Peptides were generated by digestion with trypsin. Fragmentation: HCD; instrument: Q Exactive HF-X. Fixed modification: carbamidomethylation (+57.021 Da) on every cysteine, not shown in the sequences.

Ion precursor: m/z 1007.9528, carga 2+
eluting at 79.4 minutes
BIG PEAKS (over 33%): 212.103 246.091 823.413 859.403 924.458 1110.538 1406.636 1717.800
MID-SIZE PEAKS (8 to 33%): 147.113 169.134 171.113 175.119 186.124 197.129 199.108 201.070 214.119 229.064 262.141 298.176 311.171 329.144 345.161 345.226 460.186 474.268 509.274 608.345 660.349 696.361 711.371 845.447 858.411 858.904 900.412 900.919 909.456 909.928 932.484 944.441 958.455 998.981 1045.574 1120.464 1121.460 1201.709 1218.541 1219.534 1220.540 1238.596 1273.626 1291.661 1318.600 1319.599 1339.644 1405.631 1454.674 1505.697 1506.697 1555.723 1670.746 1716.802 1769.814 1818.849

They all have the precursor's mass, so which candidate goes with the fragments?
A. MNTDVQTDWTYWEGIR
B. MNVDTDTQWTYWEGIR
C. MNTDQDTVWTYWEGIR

Option B. Number of matched b and y ions: 10 for A, 16 for B and 9 for C.

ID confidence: high
Assignments:
175.119 → y1
229.064 → b2-NH3
246.091 → b2
329.144 → internal NVD
345.161 → b3
345.226 → y3
460.186 → b4
474.268 → y4
660.349 → y5
823.413 → y6
924.458 → y7
1110.538 → y8
1238.596 → y9
1339.644 → y10
1454.674 → y11
1555.723 → y12
1670.746 → y13
1769.814 → y14